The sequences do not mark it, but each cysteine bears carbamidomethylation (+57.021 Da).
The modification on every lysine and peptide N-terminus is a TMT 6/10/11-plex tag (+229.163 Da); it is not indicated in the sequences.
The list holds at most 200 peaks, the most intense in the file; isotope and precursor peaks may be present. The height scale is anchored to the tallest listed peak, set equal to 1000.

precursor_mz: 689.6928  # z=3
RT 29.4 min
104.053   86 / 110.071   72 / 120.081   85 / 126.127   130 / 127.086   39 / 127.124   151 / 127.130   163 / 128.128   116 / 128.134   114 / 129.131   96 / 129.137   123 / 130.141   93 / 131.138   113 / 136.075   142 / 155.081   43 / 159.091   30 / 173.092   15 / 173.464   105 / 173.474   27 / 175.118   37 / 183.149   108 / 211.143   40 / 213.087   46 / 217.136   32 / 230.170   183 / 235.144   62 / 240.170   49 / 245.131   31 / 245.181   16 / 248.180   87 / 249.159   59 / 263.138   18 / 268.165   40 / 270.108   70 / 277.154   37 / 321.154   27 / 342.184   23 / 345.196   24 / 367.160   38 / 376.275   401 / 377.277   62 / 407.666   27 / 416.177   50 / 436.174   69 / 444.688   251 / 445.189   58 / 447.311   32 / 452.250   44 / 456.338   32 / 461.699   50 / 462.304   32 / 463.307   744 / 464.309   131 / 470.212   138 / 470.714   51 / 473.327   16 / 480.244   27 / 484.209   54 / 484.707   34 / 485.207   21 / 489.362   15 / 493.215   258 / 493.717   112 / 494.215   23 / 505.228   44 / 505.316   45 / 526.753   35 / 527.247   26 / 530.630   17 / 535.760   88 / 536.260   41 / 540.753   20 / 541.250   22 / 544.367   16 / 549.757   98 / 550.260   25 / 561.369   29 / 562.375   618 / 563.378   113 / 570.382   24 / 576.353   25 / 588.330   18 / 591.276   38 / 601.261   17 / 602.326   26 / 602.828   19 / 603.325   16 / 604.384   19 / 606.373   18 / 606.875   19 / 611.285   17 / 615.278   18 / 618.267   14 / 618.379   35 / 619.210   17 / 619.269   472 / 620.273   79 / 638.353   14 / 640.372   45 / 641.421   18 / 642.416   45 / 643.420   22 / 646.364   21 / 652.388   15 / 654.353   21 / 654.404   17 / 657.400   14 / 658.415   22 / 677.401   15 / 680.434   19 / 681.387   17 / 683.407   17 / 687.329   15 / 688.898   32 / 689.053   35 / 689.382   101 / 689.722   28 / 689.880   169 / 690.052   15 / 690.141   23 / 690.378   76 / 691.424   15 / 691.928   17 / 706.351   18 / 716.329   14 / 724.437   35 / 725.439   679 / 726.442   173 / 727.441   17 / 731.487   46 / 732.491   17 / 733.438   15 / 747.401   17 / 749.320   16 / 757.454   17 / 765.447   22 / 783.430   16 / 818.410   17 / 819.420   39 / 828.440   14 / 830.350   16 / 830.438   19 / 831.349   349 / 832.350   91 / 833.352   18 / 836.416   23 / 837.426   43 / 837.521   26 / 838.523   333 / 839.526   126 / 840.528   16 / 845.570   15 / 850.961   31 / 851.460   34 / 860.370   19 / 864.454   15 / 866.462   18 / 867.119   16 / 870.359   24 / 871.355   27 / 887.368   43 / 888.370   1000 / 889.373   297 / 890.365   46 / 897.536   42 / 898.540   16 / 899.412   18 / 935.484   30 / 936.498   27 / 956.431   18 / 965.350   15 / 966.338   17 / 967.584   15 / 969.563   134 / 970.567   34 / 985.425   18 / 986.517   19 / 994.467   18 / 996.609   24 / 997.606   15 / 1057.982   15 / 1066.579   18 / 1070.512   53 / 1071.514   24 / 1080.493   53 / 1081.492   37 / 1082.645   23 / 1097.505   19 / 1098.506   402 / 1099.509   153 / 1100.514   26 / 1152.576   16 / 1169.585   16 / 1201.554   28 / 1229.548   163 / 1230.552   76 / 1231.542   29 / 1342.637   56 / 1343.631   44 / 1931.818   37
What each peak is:
ion	m/z
y1	376.275
y2	463.307
y3	562.375
y4	725.439
y5	838.523
y6	969.563
y7	1082.645
b1	345.196
b2	505.228
b3	619.269
b4	716.329
b5	831.349
b6	888.370
b7	985.425
b8	1098.506
b9	1229.548
b10	1342.637
y3-H2O	544.367
b3-H2O	601.261
b6-H2O	870.359
b8-H2O	1080.493
a3	591.276
a6	860.370
a8	1070.512
a9	1201.554
GP-CO internal	127.086
GP internal	155.081
PL-CO internal	183.149
PL internal	211.143
PN[+0.9840] internal	213.087
LM-CO internal	217.136
YV-CO internal	235.144
LM internal	245.131
LY-CO internal	249.159
YV internal	263.138
GPL internal	268.165
PN[+0.9840]G internal	270.108
LY internal	277.154
PLM internal	342.184
PN[+0.9840]GP internal	367.160
PN[+0.9840]GPL internal	480.244
PN[+0.9840]GPLM internal	611.285
imm. M	104.053
imm. Y	136.075
tag ion	230.170
reporter ion	126.127
reporter ion	127.124
reporter ion	127.130
reporter ion	128.128
reporter ion	128.134
reporter ion	129.131
reporter ion	129.137
reporter ion	130.141
reporter ion	131.138
y1 isotope	377.277
y2 isotope	464.309
y3 isotope	563.378
b3 isotope	620.273
y4 isotope	726.442
y4 2nd isotope	727.441
b5 isotope	832.350
b5 2nd isotope	833.352
y5 isotope	839.526
y5 2nd isotope	840.528
b6-H2O isotope	871.355
b6 isotope	889.373
y6 isotope	970.567
a8 isotope	1071.514
b8-H2O isotope	1081.492
b8 isotope	1099.509
b8 2nd isotope	1100.514
b9 isotope	1230.552
b10 isotope	1343.631
Candidate: DCNPN[+0.9840]GPLMLYVSK [95%]
Elemental formula: C85[13C]8H149N19[15N]2O27S2
Precursor mass error: -0.8 ppm
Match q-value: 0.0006
Source protein: Elongation factor 2 (CTHT_0033570, G0S5T7)
Taxon: Chaetomium thermophilum
Measured neutral mass: 2066.057 Da

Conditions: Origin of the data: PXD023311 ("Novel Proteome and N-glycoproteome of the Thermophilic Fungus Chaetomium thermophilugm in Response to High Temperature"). Sample origin: Thermochaetoides thermophila. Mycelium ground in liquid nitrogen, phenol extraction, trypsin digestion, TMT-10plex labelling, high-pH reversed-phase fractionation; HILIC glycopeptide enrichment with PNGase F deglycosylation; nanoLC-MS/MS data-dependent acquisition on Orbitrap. Sample details: strain: CGMCC 3.17990; material: mycelium; medium: CCM medium; time: 3 days growth; temperature: 30, 50 and 55 °C mixed in one TMT set; fraction: 2. Digestion was done with trypsin. Spectra were acquired by HCD fragmentation; the instrument was Q Exactive Plus.